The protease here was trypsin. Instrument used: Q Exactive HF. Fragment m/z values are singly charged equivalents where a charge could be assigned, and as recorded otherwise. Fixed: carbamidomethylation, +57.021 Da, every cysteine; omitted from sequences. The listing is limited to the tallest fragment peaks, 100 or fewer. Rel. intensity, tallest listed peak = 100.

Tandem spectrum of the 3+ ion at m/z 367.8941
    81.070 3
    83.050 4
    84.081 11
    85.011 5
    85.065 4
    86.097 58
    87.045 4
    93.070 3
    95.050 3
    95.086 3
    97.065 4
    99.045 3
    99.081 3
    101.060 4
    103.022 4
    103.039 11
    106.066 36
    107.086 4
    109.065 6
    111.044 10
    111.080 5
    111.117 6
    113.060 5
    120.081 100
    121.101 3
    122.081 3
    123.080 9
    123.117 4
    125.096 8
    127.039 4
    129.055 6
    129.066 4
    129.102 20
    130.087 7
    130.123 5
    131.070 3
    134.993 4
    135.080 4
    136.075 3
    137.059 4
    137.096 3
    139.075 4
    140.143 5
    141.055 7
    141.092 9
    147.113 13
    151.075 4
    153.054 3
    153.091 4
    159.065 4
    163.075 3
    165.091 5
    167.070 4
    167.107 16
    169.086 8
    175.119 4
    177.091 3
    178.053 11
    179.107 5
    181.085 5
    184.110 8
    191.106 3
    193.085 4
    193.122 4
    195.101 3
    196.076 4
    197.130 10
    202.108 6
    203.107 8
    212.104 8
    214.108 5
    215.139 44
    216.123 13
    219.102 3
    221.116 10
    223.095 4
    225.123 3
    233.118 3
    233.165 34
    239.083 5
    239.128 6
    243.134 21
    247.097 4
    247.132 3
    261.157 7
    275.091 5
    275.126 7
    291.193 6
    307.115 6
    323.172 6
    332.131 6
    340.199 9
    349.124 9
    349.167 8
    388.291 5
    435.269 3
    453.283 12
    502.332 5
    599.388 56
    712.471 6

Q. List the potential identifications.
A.
#1 FIELPNKLK - 99%

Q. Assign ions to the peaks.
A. 147.11 = y1, 388.29 = y3, 502.33 = y4, 599.39 = y5, 712.47 = y6, 261.16 = b2, 129.10 = y1-H2O, 130.09 = y1-NH3, 233.17 = a2, 340.20 = internal PNK, 453.28 = internal LPNK, 84.08 = imm. K-NH3, 86.10 = imm. L/I, 120.08 = imm. F